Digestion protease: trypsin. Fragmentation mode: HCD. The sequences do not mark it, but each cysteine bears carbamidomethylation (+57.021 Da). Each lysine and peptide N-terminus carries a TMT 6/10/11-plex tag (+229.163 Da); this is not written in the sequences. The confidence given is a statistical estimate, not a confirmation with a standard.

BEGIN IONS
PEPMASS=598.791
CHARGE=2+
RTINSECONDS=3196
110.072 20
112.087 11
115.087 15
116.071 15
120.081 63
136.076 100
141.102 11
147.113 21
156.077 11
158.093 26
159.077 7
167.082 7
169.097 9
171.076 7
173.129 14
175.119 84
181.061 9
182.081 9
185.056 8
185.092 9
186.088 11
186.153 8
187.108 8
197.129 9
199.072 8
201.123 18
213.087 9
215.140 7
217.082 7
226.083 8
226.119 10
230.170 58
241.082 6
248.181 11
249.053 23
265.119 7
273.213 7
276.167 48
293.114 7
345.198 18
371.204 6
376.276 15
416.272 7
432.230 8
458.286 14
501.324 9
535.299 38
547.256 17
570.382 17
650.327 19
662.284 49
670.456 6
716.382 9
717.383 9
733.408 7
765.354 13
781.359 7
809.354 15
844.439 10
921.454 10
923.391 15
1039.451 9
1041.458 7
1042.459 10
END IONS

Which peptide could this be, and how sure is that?
SDDDFNVR
How sure: 0.99

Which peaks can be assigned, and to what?
175.119 y1 | 120.081 immonium F | 230.170 intact tag | 662.284 b4 | 535.299 y4 | 158.093 y1-NH3 | 650.327 y5 | 547.256 b3 | 923.391 b6 | 809.354 b5 | 765.354 y6 | 112.087 immonium R-NH3 | 432.230 b2 | 781.359 a5 | 371.204 y3-NH3

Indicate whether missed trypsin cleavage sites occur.
Zero.

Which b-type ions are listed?
b2, b3, b4, b5 and b6.

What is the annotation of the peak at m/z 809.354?
m/z 809.354 corresponds to b5, i.e. the first 5 residues (SDDDF), charge 1+.

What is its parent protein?
Serine/threonine-protein kinase grp (grp, O61661), residues 339 to 346 (other genes whose proteins hold it: 2).